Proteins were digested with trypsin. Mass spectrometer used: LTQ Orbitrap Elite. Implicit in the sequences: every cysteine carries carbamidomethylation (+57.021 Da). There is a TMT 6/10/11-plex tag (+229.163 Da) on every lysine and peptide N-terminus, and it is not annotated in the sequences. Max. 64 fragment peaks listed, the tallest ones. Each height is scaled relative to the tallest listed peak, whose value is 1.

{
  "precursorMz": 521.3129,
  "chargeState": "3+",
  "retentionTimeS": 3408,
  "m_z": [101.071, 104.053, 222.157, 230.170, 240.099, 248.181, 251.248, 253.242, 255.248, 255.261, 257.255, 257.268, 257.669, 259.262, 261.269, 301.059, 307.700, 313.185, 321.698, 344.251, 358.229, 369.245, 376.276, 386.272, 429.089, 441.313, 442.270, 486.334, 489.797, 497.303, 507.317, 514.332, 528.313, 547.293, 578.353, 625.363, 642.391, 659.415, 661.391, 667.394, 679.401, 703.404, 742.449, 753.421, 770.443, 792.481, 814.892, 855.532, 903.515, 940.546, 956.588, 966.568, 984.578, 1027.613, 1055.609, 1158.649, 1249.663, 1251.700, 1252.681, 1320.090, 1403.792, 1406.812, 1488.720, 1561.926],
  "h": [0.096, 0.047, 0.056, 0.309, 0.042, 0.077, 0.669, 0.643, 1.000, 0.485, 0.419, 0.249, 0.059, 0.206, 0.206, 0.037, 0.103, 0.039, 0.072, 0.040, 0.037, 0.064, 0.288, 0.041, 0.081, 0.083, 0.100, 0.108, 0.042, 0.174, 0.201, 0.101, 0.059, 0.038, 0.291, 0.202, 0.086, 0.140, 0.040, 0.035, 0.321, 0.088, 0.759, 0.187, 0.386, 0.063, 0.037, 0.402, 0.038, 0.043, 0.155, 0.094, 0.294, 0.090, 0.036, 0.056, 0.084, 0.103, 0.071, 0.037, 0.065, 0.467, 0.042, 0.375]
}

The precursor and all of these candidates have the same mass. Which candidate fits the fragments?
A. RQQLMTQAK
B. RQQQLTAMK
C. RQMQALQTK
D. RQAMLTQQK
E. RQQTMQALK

RQQQLTAMK (B). The counts of b and y ions that match are 6 for A, 15 for B, 4 for C, 4 for D and 6 for E.

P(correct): 99%
Marked peaks: {"101.071": "imm Q", "104.053": "imm M", "230.170": "tag ion", "257.669": "b2 2+", "313.185": "b3-NH3 2+", "321.698": "b3 2+", "376.276": "y1", "386.272": "b1", "442.270": "b5 2+", "486.334": "a2", "497.303": "b2-NH3", "507.317": "y2", "514.332": "b2", "528.313": "b7 2+", "578.353": "y3", "625.363": "b3-NH3", "642.391": "b3", "661.391": "y4-H2O", "679.401": "y4", "742.449": "a4", "753.421": "b4-NH3", "770.443": "b4", "792.481": "y5", "903.515": "y6-NH3", "956.588": "a6", "966.568": "b6-H2O", "984.578": "b6", "1055.609": "b7", "1158.649": "y8-H2O", "1561.926": "precursor"}